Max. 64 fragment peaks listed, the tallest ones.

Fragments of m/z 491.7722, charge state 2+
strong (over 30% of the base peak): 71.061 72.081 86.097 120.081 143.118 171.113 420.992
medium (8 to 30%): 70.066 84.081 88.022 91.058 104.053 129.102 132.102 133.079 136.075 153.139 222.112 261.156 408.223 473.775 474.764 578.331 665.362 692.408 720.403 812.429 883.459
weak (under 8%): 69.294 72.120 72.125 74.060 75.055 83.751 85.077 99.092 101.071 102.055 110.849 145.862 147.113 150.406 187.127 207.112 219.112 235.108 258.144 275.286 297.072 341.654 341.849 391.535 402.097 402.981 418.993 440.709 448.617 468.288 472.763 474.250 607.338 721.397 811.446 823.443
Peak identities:
m/z 72.081: Imm-V
m/z 86.097: Imm-L/I
m/z 143.118: a(2)
m/z 120.081: Imm-F
m/z 171.113: b(2)
m/z 129.102: y(1)-18
m/z 812.429: y(7)
m/z 408.223: y(3)
m/z 665.362: y(6)
m/z 883.459: y(8)
m/z 84.081: Imm-K-17
m/z 578.331: y(5)
m/z 261.156: y(2)
m/z 207.112: internal-FS-28
m/z 147.113: y(1)
m/z 258.144: internal-SGI
m/z 219.112: internal-AF
m/z 235.108: internal-FS
Call: VAFSGIFNK
Estimated confidence: 99%
Mods: none
Mass error: +1.5 ppm
Intensity explained: 51%
Bonds covered: 7 of 8
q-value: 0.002
From protein: Serine protease inhibitor Kazal-type 13 (SPINK13, Q1W4C9)
Location: 20-28
Measured neutral mass: 981.530 Da

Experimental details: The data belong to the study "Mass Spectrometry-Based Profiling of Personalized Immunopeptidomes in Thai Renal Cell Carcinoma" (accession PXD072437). The biological source of the sample is Homo sapiens. Experimental condition: material: kidney tumour tissue; clinical group: renal cell carcinoma; extract: HLA class I immunopeptides (W6/32 immunoprecipitation); fraction: 5. Digestion: none; peptides measured without protease treatment. Note that the instrument was Q Exactive HF.